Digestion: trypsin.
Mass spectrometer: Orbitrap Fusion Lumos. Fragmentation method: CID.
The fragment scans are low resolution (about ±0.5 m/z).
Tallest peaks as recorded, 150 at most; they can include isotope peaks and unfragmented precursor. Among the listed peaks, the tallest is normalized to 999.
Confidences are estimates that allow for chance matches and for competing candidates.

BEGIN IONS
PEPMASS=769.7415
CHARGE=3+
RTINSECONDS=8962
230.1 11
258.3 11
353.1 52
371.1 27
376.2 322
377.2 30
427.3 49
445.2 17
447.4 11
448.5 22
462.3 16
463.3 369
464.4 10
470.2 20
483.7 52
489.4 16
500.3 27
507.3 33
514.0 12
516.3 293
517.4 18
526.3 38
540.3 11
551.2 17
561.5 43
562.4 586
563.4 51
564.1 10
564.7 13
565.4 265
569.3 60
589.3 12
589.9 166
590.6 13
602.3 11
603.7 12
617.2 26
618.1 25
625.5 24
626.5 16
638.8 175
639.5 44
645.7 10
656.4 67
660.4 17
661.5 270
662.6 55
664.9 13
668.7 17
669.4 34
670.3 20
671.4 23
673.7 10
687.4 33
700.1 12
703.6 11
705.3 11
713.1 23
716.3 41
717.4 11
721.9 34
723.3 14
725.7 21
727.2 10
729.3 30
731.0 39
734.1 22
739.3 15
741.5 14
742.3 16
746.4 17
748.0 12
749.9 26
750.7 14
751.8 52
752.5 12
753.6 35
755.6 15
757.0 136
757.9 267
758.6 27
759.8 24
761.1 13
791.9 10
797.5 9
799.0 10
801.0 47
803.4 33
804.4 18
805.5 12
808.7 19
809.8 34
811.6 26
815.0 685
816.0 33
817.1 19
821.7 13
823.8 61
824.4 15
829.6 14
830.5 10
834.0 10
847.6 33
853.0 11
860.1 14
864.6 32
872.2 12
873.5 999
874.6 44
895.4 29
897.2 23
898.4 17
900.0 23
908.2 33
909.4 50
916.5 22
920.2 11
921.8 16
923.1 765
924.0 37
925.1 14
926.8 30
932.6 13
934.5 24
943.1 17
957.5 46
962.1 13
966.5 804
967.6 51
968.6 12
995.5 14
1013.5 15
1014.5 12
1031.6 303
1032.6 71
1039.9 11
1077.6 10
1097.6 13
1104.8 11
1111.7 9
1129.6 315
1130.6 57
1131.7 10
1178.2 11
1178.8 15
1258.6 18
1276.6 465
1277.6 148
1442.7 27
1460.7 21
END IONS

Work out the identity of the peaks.
376.2 y_1 +K[TMT6plex]
463.3 y_2 +S
562.4 y_3 +V
661.5 y_4 +V
847.6 y_5 +W
934.5 y_6 +S
1031.6 y_7 +P
516.3 y_7^2
589.9 y_8^2 +F
671.4 y_9^2 +Y
669.4 b_3 +[TMT6plex]-YFE
895.4 b_5 +PE
1129.6 b_7 +AY
565.4 b_7^2
1276.6 b_8 +F
638.8 b_8^2
687.4 b_9^2 +P
1460.7 b_10 +S
731.0 b_10^2
873.5 b_12^2 +WV
923.1 b_13^2 +V
916.5 y_6-H2O
1442.7 b_10-H2O
815.0 b_11-H2O^2
966.5 b_14^2 or b_6
377.2 y_1 isotope
464.4 y_2 isotope
563.4 y_3 isotope
662.6 y_4 isotope
1032.6 y_7 isotope
1130.6 b_7 isotope
1277.6 b_8 isotope

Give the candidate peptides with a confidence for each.
[TMT6plex]-YFEPEAYFPSWVVSK[TMT6plex] (confident)

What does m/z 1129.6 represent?
Ion: b_7. m/z: 1129.6. Corresponds to the first 7 residues (YFEPEAY), charge 1+.